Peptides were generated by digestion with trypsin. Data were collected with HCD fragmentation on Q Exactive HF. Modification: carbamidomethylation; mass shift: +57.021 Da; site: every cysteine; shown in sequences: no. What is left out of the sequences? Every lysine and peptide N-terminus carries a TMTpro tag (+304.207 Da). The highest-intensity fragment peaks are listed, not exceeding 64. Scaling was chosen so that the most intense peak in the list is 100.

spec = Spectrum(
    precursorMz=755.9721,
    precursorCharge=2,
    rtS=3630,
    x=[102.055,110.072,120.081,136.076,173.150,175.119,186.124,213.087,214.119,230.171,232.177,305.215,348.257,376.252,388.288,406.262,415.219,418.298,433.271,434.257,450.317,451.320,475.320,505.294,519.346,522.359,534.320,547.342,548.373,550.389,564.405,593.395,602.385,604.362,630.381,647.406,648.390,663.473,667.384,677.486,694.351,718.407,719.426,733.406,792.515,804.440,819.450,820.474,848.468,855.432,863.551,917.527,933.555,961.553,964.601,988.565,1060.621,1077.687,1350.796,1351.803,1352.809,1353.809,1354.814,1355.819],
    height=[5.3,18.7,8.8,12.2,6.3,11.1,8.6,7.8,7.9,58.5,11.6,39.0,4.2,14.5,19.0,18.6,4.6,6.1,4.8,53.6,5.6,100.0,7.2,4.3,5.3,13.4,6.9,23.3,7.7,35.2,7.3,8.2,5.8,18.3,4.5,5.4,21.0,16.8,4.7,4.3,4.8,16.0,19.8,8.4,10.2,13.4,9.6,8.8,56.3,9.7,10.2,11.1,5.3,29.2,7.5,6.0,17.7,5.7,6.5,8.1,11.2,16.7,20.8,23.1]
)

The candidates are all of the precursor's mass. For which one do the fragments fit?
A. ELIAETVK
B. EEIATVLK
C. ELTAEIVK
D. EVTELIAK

It is C, ELTAEIVK.

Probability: 99%
Peak identities:
102.055	imm. E
305.215	cleaved tag
406.262	a_1
415.219	internal LTAE
434.257	b_1
451.320	y_1
519.346	a_2
547.342	b_2
550.389	y_2
630.381	b_3-18
648.390	b_3
663.473	y_3
719.426	b_4
792.515	y_4
820.474	a_5
848.468	b_5
863.551	y_5
933.555	a_6
961.553	b_6
964.601	y_6
1060.621	b_7
1077.687	y_7